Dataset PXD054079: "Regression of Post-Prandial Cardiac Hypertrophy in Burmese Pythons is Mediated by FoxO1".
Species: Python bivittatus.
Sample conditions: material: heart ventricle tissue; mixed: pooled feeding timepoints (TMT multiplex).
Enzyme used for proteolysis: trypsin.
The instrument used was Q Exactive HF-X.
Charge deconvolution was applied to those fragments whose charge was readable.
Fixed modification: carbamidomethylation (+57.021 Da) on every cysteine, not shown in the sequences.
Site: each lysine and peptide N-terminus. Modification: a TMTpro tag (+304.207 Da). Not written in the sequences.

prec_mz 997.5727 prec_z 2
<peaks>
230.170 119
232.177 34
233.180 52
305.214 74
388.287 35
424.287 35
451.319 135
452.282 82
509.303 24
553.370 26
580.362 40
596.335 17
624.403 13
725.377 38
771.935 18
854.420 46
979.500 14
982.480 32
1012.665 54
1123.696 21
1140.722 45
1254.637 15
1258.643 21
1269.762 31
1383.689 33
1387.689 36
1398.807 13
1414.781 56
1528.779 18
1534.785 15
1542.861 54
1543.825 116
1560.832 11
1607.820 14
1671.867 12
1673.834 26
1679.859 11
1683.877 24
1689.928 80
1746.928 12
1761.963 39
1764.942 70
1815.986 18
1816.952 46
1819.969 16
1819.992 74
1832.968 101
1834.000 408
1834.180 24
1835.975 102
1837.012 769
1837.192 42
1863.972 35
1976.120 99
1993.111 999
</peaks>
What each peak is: 451.319 y1; 1543.825 b8; 452.282 b1; 305.214 intact tag; 1414.781 b7; 1012.665 y3; 1542.861 y8; 854.420 b5; 1140.722 y4; 580.362 y2; 725.377 b4; 424.287 a1; 982.480 b6; 1269.762 y5; 509.303 b2; 1123.696 y4-NH3; 771.935 y8++; 596.335 b3; 1398.807 y6
Best candidate: FGSEEQKEK
Probability correct: 99%
Chemical formula: C70[13C]21H147N15[15N]6O27; Backbone bonds with an ion: 8 of 8; Source protein: Short-chain specific acyl-CoA dehydrogenase, mitochondrial (ACADS, A0A9F5IRZ8); Position in protein: 96-104; Taxon: Python bivittatus; Neutral mass: 1993.131 Da; Order not fixed by the main ion series: none